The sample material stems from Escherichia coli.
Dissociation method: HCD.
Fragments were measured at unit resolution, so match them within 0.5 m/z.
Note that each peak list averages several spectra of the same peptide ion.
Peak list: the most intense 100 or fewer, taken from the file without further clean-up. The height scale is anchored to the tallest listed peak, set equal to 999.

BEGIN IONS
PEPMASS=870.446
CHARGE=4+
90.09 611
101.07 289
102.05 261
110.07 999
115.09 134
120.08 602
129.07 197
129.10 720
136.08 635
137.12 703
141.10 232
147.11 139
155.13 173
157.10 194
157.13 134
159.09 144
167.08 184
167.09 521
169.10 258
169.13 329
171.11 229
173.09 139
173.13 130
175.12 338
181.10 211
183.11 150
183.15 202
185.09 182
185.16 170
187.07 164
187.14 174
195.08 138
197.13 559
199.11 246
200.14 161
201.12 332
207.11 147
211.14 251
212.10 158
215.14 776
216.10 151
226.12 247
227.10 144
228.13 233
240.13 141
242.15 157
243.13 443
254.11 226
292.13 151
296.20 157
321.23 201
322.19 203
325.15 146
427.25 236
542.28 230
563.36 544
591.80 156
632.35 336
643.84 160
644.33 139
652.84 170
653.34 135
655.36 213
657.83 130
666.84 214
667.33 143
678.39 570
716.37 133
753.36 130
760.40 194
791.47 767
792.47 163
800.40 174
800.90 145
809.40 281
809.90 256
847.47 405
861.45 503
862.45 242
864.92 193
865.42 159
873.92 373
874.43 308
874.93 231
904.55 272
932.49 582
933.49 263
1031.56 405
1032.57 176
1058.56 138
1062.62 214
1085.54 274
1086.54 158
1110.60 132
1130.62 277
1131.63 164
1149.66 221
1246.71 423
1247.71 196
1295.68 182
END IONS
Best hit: ELLTQM[Carbamidomethyl]GHLYGH[Carbamidomethyl]VADELATPSSAILDIER[Carbamidomethyl]K - long shot; alternatively ELLTQM[Carbamidomethyl]GH[Carbamidomethyl]LYGHVADELATPSSAILDIER[Carbamidomethyl]K - long shot; alternatively ELLTQMGH[Carbamidomethyl]LYGH[Carbamidomethyl]VADELATPSSAILDIER[Carbamidomethyl]K - long shot
These differ only in where the modification sits.
Ion assignments for the leading candidate: H immonium = 110.07, y(1)-H2O = 129.10, Y immonium = 136.08, y(1) = 147.11, a(2) = 215.14, b(2) = 243.13, b(9)-H2O = 1062.62